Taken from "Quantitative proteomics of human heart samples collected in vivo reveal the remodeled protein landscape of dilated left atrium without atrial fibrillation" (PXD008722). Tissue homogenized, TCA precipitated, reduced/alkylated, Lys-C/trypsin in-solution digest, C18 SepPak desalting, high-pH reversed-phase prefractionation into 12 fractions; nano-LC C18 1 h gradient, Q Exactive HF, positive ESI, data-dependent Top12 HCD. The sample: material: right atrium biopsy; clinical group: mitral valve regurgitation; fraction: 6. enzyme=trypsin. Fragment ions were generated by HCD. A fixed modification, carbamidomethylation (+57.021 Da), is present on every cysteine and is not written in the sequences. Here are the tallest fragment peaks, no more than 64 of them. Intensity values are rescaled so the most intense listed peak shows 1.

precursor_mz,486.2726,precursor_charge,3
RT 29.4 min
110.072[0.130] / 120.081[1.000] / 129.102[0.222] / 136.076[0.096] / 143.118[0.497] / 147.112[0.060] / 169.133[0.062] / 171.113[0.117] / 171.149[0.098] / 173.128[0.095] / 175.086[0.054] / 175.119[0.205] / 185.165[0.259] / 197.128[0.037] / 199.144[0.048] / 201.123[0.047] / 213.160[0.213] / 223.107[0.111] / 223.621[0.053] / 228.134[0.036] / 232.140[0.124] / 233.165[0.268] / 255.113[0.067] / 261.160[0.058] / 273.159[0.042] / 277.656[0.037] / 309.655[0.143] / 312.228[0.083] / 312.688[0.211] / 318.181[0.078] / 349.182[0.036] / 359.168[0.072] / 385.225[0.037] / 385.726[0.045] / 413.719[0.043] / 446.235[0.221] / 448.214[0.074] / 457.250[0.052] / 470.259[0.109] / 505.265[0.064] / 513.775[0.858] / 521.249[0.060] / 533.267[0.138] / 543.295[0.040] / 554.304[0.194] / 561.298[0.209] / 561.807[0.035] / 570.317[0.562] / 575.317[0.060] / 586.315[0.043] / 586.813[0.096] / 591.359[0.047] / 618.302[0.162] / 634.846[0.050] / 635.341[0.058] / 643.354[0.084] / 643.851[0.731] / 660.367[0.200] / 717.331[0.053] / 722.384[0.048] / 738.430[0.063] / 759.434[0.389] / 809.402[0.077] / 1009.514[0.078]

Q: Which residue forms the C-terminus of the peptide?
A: R (arginine).

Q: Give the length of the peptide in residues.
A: It contains 13 residues.

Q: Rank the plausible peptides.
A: {"GLFISISDRGHVR": 0.99}

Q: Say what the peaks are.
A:
imm(H) 110.072
imm(F) 120.081
a2 143.118
b2 171.113
int. IS-28 173.128
y1 175.119
int. IS 201.123
int. LF-28 233.165
int. LF 261.160
y5^2+ 312.688
b3 318.181
int. SDR 359.168
y7^2+ 413.719
y8^2+ 470.259
y9-17^2+ 505.265
y9^2+ 513.775
y10-17^2+ 561.807
y10^2+ 570.317
y11-18^2+ 634.846
y11-17^2+ 635.341
y11^2+ 643.851
y7-17 809.402
y9-17 1009.514

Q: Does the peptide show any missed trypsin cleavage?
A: 1, C-terminal to R9.

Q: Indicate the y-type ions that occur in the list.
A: y1, y5, y7, y8, y9, y10 and y11.

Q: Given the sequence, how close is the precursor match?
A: Computed m/z 486.2722, giving +0.9 ppm error.